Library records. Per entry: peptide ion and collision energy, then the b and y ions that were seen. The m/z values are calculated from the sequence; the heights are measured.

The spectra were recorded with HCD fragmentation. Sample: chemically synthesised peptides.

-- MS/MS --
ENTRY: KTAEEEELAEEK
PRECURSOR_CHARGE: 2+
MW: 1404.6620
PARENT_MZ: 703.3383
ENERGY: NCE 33
147.1128[63] y1
230.1499[27] b2
276.1554[68] y2
301.1870[10] b3
405.1980[39] y3
430.2296[10] b4
465.7244[2] b8 2+
476.2351[61] y4
501.2429[5] b9 2+
559.2722[12] b5
589.3192[34] y5
688.3148[12] b6
718.3618[24] y6
817.3574[34] b7
847.4044[27] y7
930.4415[34] b8
976.4470[39] y8
1001.4786[39] b9
1105.4895[32] y9
1130.5211[44] b10
1176.5266[95] y10
1259.5637[37] b11
1277.5743[100] y11

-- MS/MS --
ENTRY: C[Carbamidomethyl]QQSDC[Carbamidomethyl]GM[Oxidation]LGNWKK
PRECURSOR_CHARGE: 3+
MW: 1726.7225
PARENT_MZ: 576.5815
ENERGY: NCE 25
147.1128[14] y1
275.2078[6] y2
289.0965[43] b2
373.2214[6] y6 2+
417.1551[11] b3
446.7391[3] y7 2+
475.2498[9] y8 2+
504.1871[3] b4
612.7786[17] y10 2+
619.2141[11] b5
632.3515[29] y5
656.2947[71] y11 2+
720.3239[100] y12 2+
745.4355[20] y6
784.3532[9] y13 2+
836.2662[14] b7
892.4709[3] y7
983.3016[3] b8

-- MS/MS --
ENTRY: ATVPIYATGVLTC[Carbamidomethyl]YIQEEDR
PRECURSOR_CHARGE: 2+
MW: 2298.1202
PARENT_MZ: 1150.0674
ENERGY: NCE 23
175.1190[4] y1
290.1459[4] y2
369.2133[4] b4
419.1885[7] y3
482.2973[7] b5
548.2311[10] y4
645.3607[9] b6
676.2897[19] y5
716.3978[6] b7
789.3737[7] y6
817.4454[4] b8
874.4669[4] b9
909.4224[4] y15 2+
952.4371[9] y7
973.5353[7] b10
1014.4908[100] y17 2+
1064.0250[9] y18 2+
1086.6194[6] b11
1112.4677[16] y8
1187.6670[3] b12
1213.5154[29] y9
1326.5995[30] y10
1425.6678[6] y11
1482.6893[14] y12
1583.7369[10] y13
1654.7742[7] y14
1817.8374[1] y15

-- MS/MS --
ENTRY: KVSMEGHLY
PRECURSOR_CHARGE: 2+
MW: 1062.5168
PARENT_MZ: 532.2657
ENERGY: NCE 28
182.0812[10] y1
228.1707[15] b2
295.1652[30] y2
315.2027[2] b3
385.1867[97] b7 2+
432.2242[6] y3
441.7287[65] b8 2+
446.2432[2] b4
489.2456[12] y4
575.2858[5] b5
618.2882[9] y5
632.3073[8] b6
749.3287[8] y6
769.3661[80] b7
836.3607[100] y7
882.4502[6] b8
935.4291[42] y8